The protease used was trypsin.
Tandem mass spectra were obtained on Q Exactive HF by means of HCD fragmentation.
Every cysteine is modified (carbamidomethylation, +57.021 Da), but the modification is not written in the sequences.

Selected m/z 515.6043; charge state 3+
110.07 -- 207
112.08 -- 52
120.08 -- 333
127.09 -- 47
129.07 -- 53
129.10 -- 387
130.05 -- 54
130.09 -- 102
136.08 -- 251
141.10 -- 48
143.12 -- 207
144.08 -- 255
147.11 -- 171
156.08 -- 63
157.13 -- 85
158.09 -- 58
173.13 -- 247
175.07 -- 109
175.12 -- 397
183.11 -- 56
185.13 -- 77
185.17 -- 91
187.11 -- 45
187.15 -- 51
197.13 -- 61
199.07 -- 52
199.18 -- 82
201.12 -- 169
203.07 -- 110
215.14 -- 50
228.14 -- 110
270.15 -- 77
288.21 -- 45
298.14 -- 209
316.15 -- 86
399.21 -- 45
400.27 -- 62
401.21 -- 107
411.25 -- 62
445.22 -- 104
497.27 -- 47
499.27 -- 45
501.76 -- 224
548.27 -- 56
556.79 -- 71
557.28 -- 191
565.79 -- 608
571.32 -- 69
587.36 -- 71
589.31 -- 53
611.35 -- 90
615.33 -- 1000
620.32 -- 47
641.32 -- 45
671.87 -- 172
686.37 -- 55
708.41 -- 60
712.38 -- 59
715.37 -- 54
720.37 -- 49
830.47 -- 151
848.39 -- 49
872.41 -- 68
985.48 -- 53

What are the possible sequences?
DSIVQLCTARPER
Probability correct: 0.99
Not ruled out: none close

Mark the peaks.
158.09: y1-NH3; 173.13: int SI-CO; 175.07: a2; 175.12: y1; 183.11: int SI-H2O; 201.12: int SI; 203.07: b2; 228.14: int VQ; 298.14: b3-H2O; 316.15: b3; 401.21: y3; 445.22: y7++; 501.76: y8++; 556.79: y9-H2O++; 557.28: y9-NH3++; 565.79: y9++; 615.33: y10++; 671.87: y11++; 712.38: y6-NH3; 872.41: y7-NH3; 985.48: y8-NH3

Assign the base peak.
m/z: 615.33 | Ion: y10++ | Description: the last 10 residues (VQLCTARPER), charge 2+

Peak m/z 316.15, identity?
At m/z 316.15: b3, corresponding to the first 3 residues (DSI), charge 1+.

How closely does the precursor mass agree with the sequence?
The error is +8.7 ppm relative to the theoretical m/z of 515.5998.

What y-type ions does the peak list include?
y1, y3, y7, y8, y9, y10 and y11.